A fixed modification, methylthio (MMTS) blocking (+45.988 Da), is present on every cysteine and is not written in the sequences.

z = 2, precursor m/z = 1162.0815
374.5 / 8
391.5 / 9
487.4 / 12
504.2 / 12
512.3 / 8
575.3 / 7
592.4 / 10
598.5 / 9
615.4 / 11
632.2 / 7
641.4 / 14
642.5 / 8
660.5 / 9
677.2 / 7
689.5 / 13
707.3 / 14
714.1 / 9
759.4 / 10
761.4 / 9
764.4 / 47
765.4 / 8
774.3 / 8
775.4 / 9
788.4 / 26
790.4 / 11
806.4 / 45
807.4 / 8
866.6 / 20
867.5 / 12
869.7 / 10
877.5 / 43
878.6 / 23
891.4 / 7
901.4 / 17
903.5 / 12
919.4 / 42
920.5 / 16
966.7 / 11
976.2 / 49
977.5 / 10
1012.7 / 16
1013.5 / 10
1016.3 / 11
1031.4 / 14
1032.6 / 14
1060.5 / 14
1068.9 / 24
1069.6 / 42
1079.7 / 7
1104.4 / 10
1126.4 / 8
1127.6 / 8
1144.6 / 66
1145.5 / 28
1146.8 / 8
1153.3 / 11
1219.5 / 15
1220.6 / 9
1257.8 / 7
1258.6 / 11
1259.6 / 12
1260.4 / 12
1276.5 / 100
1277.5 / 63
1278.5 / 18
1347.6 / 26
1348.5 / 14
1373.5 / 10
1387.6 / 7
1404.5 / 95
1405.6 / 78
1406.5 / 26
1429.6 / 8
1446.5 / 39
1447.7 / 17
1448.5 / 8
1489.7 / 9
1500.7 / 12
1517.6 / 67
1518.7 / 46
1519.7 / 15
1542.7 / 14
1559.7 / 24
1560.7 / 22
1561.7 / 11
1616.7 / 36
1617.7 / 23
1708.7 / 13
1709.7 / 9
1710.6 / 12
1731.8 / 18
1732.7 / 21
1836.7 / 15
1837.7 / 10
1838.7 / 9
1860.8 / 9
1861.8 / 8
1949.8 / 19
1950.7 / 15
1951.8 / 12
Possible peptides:
1. GELYEDVLKDGQVLCQLINK - 99%
Modified residues: only the fixed ones
Calculated mass: 2322.1600 Da
Precursor error: -5.0 ppm
Intensity explained: 73%
Measured neutral mass: 2322.148 Da
Fragment ions:
| m/z | ion |
|---|---|
| 487.4 | y4+ |
| 592.4 | b5+ |
| 615.4 | y5+ |
| 707.3 | b6+ |
| 759.4 | y13++ |
| 764.4 | y6+ |
| 765.4 | y6+ isotope |
| 788.4 | b7-H2O+ |
| 806.4 | b7+ |
| 807.4 | b7+ isotope |
| 866.6 | y15++ |
| 877.5 | y7+ |
| 878.6 | y7+ isotope |
| 891.4 | a8+ |
| 901.4 | b8-H2O+ |
| 919.4 | b8+ |
| 920.5 | b8+ isotope |
| 976.2 | y8+ |
| 1012.7 | y17++ |
| 1068.9 | y18++ |
| 1104.4 | y9+ |
| 1144.6 | b10-H2O+ or y10-NH3+ |
| 1219.5 | b11+ |
| 1220.6 | b11+ isotope |
| 1258.6 | y11-H2O+ |
| 1259.6 | y11-NH3+ |
| 1260.4 | y11-NH3+ isotope |
| 1276.5 | y11+ |
| 1277.5 | y11+ isotope |
| 1347.6 | b12+ |
| 1348.5 | b12+ isotope |
| 1387.6 | y12-NH3+ |
| 1404.5 | y12+ |
| 1405.6 | y12+ isotope |
| 1429.6 | b13-NH3+ |
| 1446.5 | b13+ |
| 1447.7 | b13+ isotope |
| 1500.7 | y13-NH3+ |
| 1517.6 | y13+ |
| 1518.7 | y13+ isotope |
| 1542.7 | b14-NH3+ |
| 1559.7 | b14+ |
| 1560.7 | b14+ isotope |
| 1616.7 | y14+ |
| 1617.7 | y14+ isotope |
| 1708.7 | b15+ |
| 1709.7 | b15+ isotope |
| 1731.8 | y15+ |
| 1732.7 | y15+ isotope |
| 1836.7 | b16+ |
| 1837.7 | b16+ isotope |
| 1860.8 | y16+ |
| 1861.8 | y16+ isotope |
| 1949.8 | b17+ |
| 1950.7 | b17+ isotope |

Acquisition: The sample comes from Bemisia tabaci. Proteins were subjected to digestion with trypsin. Note that the instrument was LTQ Orbitrap Velos. Fragment m/z values are accurate only to about 0.5.